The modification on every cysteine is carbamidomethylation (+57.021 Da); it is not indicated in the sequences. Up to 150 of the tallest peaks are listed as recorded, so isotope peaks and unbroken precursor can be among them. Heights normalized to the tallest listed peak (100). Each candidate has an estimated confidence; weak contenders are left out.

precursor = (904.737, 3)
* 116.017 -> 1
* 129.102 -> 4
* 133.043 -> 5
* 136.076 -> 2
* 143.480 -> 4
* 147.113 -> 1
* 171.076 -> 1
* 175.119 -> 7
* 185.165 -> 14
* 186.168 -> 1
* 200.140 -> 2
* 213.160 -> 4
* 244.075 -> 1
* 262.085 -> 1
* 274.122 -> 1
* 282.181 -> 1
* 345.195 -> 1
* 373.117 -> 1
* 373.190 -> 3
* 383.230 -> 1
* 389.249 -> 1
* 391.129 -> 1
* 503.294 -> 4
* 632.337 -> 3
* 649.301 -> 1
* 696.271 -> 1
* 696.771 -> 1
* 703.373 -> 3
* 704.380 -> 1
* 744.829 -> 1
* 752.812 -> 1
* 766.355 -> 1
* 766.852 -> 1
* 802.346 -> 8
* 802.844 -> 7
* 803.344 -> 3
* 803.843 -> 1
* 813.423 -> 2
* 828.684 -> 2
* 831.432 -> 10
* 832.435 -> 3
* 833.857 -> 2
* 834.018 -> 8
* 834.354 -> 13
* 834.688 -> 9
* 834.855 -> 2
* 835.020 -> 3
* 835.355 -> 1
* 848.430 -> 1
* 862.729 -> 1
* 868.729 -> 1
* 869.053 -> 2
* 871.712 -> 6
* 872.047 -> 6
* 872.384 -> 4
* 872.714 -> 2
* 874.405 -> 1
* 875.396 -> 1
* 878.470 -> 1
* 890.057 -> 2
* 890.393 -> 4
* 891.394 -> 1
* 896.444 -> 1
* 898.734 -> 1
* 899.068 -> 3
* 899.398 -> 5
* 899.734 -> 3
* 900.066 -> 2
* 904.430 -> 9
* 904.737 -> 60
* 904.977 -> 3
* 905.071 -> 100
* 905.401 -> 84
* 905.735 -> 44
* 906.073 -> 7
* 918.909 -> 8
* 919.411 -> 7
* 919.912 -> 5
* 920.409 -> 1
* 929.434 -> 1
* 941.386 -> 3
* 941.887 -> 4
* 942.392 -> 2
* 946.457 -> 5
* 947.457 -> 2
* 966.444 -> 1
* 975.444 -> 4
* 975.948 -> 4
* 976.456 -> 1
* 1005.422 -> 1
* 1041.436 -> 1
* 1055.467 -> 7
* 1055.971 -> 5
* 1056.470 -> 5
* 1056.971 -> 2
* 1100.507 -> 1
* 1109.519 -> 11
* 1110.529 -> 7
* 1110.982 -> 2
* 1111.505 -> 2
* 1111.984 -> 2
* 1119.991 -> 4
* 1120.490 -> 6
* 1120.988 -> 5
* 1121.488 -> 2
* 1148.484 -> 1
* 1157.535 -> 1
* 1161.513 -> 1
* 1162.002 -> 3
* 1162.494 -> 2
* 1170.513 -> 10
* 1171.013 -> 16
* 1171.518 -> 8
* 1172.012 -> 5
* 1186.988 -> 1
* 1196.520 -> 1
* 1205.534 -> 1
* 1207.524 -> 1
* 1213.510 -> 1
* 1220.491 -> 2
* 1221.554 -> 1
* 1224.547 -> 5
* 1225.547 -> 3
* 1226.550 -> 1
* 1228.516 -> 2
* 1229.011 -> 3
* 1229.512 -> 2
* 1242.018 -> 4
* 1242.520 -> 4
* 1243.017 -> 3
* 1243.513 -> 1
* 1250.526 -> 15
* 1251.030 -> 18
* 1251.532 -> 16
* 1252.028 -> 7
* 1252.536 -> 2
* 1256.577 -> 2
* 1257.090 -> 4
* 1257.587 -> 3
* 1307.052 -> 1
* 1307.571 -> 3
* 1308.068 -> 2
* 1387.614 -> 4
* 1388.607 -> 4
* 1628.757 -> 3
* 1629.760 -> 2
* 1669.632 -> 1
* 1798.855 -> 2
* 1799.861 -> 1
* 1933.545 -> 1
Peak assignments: none
Sequence: unidentified

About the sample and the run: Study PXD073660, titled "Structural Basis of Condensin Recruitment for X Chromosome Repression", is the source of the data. Sample from Caenorhabditis elegans. The protease used was trypsin. The data come from Orbitrap Ascend.